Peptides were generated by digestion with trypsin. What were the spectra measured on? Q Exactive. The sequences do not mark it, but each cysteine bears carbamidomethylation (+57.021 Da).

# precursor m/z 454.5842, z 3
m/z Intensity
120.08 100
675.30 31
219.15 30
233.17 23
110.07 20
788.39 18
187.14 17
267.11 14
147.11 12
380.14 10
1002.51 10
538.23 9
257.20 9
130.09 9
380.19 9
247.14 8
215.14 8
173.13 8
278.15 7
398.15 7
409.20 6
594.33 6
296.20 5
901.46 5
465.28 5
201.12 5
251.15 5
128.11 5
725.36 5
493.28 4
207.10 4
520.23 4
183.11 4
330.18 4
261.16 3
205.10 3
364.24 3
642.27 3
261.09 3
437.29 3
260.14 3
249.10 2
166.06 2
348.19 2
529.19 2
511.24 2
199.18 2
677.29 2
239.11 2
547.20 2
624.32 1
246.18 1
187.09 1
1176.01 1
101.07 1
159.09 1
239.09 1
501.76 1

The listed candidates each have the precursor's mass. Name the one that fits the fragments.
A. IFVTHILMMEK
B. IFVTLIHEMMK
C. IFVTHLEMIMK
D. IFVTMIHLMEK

B. Matching the b and y ions to the spectrum gives 6 for A, 11 for B, 6 for C and 5 for D.

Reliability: high, 99%
Peak identities:
* 110.07 = immonium H
* 120.08 = immonium F
* 130.09 = y1-NH3+
* 147.11 = y1+
* 173.13 = int(VT-CO)
* 183.11 = int(VT-H2O)
* 187.14 = int(TL-CO)
* 201.12 = int(VT)
* 205.10 = y3++
* 215.14 = int(TL)
* 219.15 = int(FV-CO)
* 233.17 = a2+
* 239.11 = int(HE-CO)
* 247.14 = int(FV)
* 249.10 = int(HE-H2O)
* 251.15 = int(IH)
* 260.14 = y2-H2O+
* 261.09 = int(EM)
* 261.16 = b2+
* 267.11 = int(HE)
* 278.15 = y2+
* 330.18 = int(FVT-H2O)
* 348.19 = int(FVT)
* 364.24 = int(LIH)
* 380.14 = int(HEM-H2O)
* 380.19 = int(IHE)
* 398.15 = int(HEM)
* 409.20 = y3+
* 465.28 = int(TLIH)
* 493.28 = int(LIHE)
* 501.76 = y8++
* 511.24 = int(IHEM)
* 520.23 = y4-H2O+
* 529.19 = int(HEMM)
* 538.23 = y4+
* 675.30 = y5+
* 788.39 = y6+
* 901.46 = y7+
* 1002.51 = y8+